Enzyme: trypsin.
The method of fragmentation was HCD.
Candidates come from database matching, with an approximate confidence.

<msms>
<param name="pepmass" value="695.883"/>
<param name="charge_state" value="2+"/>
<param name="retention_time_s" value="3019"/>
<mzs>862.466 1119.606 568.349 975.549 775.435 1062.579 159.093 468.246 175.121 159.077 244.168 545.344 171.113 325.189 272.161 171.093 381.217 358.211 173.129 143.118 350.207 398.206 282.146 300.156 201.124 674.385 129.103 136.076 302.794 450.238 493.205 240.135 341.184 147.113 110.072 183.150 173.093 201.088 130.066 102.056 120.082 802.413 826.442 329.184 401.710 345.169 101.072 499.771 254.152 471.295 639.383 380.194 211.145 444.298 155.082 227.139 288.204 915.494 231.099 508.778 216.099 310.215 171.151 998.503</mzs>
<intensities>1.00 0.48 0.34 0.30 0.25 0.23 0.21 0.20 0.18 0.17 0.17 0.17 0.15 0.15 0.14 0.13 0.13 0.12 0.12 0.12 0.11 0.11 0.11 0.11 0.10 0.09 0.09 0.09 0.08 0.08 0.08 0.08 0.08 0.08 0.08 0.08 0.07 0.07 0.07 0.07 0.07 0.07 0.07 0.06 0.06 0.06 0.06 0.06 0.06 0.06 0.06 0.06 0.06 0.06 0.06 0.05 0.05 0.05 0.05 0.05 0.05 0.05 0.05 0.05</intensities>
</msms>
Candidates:
- TGIGSISTETGVLR [99%]
Mods: none | Elemental formula: C58H103N17O22 | Calculated mass: 1389.7464 Da | Cleavages seen: 11 of 13 | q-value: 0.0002 | Neutral mass: 1389.751 Da | Order taken from the database: T1-G2, G11-V12
What each peak is:
mz,ion
175.12,y1
288.20,y2
444.30,y4
545.34,y5
674.39,y6
775.44,y7
862.47,y8
975.55,y9
1062.58,y10
1119.61,y11
159.08,b2
272.16,b3
329.18,b4
254.15,b3-H2O
398.21,b5-H2O
244.17,a3
143.12,int GI-CO
171.11,int GI
173.13,int SI-CO
201.12,int SI
231.10,int TE
102.06,immonium E